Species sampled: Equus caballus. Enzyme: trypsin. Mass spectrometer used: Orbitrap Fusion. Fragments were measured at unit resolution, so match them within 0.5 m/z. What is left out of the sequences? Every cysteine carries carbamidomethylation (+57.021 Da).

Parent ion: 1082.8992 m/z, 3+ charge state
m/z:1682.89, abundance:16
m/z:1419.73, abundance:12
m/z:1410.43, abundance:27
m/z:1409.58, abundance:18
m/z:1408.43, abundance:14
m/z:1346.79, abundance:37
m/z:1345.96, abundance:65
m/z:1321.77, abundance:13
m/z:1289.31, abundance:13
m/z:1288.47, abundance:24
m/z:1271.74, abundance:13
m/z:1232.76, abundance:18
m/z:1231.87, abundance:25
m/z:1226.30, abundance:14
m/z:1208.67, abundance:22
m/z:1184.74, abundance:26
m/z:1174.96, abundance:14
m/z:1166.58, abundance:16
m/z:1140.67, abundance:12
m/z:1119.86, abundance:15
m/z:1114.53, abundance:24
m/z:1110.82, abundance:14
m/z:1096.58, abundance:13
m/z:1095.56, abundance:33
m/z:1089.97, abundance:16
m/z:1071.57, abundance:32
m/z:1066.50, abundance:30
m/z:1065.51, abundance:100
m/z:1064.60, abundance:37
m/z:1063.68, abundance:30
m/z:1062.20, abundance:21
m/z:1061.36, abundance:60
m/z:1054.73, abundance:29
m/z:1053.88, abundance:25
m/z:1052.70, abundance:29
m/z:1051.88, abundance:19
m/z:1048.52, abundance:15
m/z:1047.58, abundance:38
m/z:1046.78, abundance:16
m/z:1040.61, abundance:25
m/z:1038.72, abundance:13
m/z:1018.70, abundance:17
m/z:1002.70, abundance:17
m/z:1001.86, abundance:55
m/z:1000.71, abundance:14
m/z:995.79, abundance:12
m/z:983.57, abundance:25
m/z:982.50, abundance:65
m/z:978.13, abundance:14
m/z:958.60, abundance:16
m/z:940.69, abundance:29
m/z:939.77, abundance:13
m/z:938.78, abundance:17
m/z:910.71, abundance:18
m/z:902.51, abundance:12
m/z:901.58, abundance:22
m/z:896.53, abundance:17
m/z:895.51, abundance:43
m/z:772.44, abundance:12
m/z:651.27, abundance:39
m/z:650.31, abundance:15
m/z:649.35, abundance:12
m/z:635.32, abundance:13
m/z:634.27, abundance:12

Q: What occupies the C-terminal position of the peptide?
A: R = arginine.

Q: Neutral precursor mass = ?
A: In daltons, 3245.676, from (m/z − 1.00728) × 3.

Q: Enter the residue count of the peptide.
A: Residue count: 29.

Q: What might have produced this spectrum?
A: EDALKDLNQLATDLLSSGTFNVEQIVEKR
Estimated probability: 0.99
Other candidates: -

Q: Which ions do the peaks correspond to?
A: {"772.44": "y6", "901.58": "y7", "1000.71": "y8", "1114.53": "y9", "1419.73": "y12", "910.71": "y16 2+", "1018.70": "y18 2+", "1110.82": "y20 2+", "1174.96": "y21 2+", "1231.87": "y22 2+", "1288.47": "y23 2+", "1345.96": "y24 2+", "978.13": "y26 3+", "1001.86": "y27 3+", "1140.67": "b10", "1408.43": "b26 2+", "1409.58": "y25 2+ or b13-H2O", "902.51": "y7 iso1"}

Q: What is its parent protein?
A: Spectrin alpha, erythrocytic 1 (SPTA1, F6ZK25), residues 1651 to 1679.

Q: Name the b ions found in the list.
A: b10 and b26.

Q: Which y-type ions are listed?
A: y6, y7, y8, y9, y12, y16, y18, y20, y21, y22, y23, y24, y26 and y27.